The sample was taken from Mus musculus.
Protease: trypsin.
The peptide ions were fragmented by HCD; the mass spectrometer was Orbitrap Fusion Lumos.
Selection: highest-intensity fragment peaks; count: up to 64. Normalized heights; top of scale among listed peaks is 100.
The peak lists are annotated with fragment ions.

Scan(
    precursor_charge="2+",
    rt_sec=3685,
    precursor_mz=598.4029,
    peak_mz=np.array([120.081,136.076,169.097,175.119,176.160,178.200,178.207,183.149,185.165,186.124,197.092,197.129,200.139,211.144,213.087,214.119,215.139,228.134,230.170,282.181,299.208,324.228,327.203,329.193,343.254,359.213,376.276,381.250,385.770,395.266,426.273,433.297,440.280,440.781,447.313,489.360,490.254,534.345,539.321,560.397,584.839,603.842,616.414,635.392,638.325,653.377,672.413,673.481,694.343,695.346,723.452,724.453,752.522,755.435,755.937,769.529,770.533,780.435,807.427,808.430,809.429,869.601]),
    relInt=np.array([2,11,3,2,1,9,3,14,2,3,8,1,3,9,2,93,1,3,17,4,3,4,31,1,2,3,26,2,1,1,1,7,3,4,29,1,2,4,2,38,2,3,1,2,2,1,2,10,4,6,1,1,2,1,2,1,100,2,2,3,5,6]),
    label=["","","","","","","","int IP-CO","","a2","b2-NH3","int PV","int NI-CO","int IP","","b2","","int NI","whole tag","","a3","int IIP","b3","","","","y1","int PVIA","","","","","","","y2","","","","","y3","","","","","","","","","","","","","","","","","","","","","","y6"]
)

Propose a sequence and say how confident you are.
VNIIPVIAK[+229.1629] - 99%

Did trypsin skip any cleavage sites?
Zero.